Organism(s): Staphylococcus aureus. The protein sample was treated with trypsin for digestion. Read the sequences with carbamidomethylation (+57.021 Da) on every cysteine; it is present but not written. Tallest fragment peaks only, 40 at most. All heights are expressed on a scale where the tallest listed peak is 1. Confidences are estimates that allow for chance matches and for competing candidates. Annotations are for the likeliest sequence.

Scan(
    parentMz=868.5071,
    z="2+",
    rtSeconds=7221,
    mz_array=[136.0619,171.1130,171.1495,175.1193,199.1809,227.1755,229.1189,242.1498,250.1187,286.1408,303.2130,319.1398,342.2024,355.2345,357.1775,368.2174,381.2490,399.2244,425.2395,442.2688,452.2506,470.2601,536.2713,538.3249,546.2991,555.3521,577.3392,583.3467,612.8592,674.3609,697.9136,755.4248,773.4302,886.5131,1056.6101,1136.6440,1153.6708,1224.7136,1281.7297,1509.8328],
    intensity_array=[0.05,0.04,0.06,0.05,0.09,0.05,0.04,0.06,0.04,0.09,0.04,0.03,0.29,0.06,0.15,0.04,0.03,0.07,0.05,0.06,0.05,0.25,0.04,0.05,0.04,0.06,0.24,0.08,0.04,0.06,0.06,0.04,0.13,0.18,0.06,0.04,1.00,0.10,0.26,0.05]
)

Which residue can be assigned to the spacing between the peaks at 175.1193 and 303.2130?
Subtraction gives 128.0937, which matches the residue mass of lysine (K) (128.0950).

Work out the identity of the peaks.
ion	m/z
internal-LG	171.1130
y1	175.1193
a2	199.1809
b2	227.1755
internal-LD	229.1189
internal-LGA	242.1498
internal-DLG	286.1408
y2	303.2130
b3	342.2024
internal-DLGA	357.1775
internal-PGII	381.2490
internal-LDLG	399.2244
y4	546.2991
a6	555.3521
y10++	577.3392
b6	583.3467
y11++	612.8592
y5	674.3609
y13++	697.9136
y14++	755.4248
y6	773.4302
y7	886.5131
y9	1056.6101
y10-NH3	1136.6440
y10	1153.6708
y11	1224.7136
y12	1281.7297
y14	1509.8328

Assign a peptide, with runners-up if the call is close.
LLDLGAPGIIVQNEKR (high)